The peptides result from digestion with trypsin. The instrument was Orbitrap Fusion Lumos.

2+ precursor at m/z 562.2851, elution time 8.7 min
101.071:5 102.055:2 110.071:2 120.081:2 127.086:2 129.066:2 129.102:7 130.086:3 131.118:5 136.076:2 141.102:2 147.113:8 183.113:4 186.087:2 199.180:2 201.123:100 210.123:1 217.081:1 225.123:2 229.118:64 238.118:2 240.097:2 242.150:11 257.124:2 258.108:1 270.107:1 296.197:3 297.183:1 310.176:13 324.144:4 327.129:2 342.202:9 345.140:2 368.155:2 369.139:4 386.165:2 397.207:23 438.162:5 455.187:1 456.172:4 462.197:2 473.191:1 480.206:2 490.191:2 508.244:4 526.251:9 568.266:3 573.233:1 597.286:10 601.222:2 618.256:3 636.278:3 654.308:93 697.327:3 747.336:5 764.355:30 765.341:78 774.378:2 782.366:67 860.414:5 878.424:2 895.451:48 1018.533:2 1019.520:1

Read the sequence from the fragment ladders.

A precursor at m/z 562.2851 with charge 2+ means a neutral mass of 1122.556 Da.

Reading from the C-terminal end, the y series starts at water plus a proton (19.018):
y1 147.113: +128.095 = K
y2 310.176: +163.063 = Y
y3 397.207: +87.031 = S
y4 526.251: +129.044 = E
y5 597.286: +71.035 = A
y6 654.308: +57.022 = G
y7 782.366: +128.058 = Q
y8 895.451: +113.085 = L/I
MH+ minus the last y ion: 228.11 = a gap, perhaps D + L/I, or E + V, or M + P

The b series goes from the N-terminus, and its starting value is a proton (1.007):
b2 229.118: +228.111 = a gap, perhaps D + L/I, or E + V, or M + P
b3 342.202: +113.084 = L/I

Combined: <228.111>LQGAESYK. These steps give only the mass of each gap. Mass does not tell L from I, so L stands for either.

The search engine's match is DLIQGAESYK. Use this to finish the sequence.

DL weighs 228.111, for the gap of 228.111.
Total: 1122.556 Da calculated, 1122.556 Da from the precursor.

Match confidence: high
Peaks accounted for: 147.113 [y1], 310.176 [y2], 397.207 [y3], 526.251 [y4], 597.286 [y5], 654.308 [y6], 782.366 [y7], 895.451 [y8], 229.118 [b2], 342.202 [b3], 129.102 [y1-18], 130.086 [y1-17], 508.244 [y4-18], 764.355 [y7-18], 765.341 [y7-17], 878.424 [y8-17], 201.123 [a2], 129.066 [int GA], 186.087 [int QG], 217.081 [int ES], 240.097 [int GAE-18], 242.150 [int IQ], 257.124 [int QGA], 258.108 [int GAE], 345.140 [int GAES], 386.165 [int QGAE], 101.071 [immonium Q], 102.055 [immonium E], 136.076 [immonium Y]